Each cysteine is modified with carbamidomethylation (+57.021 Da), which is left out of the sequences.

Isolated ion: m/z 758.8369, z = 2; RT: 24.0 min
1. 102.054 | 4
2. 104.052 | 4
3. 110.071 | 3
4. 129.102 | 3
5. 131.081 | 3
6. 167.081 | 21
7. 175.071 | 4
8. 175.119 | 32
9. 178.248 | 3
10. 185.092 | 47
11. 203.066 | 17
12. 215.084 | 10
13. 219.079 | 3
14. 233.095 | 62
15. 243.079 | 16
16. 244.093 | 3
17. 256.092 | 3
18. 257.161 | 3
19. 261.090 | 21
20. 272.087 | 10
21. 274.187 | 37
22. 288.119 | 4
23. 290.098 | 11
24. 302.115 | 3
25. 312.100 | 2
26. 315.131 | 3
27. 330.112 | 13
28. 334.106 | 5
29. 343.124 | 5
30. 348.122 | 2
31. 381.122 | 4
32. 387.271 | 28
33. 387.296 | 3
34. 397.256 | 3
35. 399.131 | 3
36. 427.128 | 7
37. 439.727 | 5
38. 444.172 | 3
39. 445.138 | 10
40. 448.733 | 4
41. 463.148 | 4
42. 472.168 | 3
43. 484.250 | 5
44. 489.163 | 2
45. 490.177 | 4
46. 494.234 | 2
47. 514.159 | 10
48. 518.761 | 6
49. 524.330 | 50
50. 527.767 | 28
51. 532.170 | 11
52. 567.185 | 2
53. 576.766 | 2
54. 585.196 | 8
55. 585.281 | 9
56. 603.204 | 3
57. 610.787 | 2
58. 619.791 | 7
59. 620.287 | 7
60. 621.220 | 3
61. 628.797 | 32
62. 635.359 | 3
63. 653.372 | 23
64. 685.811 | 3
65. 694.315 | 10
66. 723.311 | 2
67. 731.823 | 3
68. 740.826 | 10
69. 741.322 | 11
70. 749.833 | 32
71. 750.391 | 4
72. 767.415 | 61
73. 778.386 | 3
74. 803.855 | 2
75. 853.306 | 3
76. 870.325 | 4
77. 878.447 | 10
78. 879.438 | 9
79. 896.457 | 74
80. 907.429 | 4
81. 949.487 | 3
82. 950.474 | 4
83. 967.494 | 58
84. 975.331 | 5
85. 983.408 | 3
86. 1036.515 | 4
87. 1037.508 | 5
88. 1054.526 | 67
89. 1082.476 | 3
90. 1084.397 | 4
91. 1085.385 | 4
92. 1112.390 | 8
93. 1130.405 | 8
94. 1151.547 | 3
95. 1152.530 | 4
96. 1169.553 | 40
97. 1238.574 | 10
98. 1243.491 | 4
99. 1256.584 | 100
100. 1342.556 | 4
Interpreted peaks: y1 +R 175.119; y2 +V 274.187; y3 +I 387.271; y4 +H 524.330; y5 +E 653.372; y6 +N 767.415; y7 +E 896.457; y7^2 448.733; y8 +A 967.494; y8^2 484.250; y9 +S 1054.526; y9^2 527.767; y10 +D 1169.553; y10^2 585.281; y11 +S 1256.584; y11^2 628.797; y12^2 +M 694.315; b2 +EM 261.090; b3 +S 348.122; b4 +D 463.148; b6 +SA 621.220; b10 1130.405; b11 +I 1243.491; b12 +V 1342.556; y2-17 257.161; y5-18 635.359; y6-17 750.391; y7-18 878.447; y7-17 879.438; y7-18^2 439.727; y8-18 949.487; y8-17 950.474; y9-18 1036.515; y9-17 1037.508; y9-18^2 518.761; y10-18 1151.547; y10-17 1152.530; y10-17^2 576.766; y11-18 1238.574; y11-18^2 619.791; y11-17^2 620.287; b2-18 243.079; b3-18 330.112; b4-18 445.138; b5-18 532.170; b6-18 603.204; b9-18 975.331; b10-18 1112.390; a1 102.054; a2 233.095; precursor-18^2 749.833; internal SD-28 175.071; internal SD 203.066; internal MS 219.079; internal EN 244.093; internal SDS-18 272.087; internal SAE 288.119; internal SDS 290.098; internal AEN 315.131; internal MSD 334.106; internal AENE 444.172; internal NEHI 494.234; imm. M 104.052; imm. H 110.071
Best candidate: EMSDSAENEHIVR
Conf.: 99%
Molecular formula: C60H97N19O25S | Calculated monoisotopic mass: 1515.6624 Da | Error: -2.1 ppm | Share of listed intensity explained: 83% | Order taken from the database: none

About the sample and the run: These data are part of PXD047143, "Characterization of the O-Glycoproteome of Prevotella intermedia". This sample is of Prevotella intermedia ATCC 25611 = DSM 20706 origin. Recorded for this sample: strain: ATCC 25611. Enzyme used for proteolysis: trypsin. Run on Orbitrap Fusion Lumos.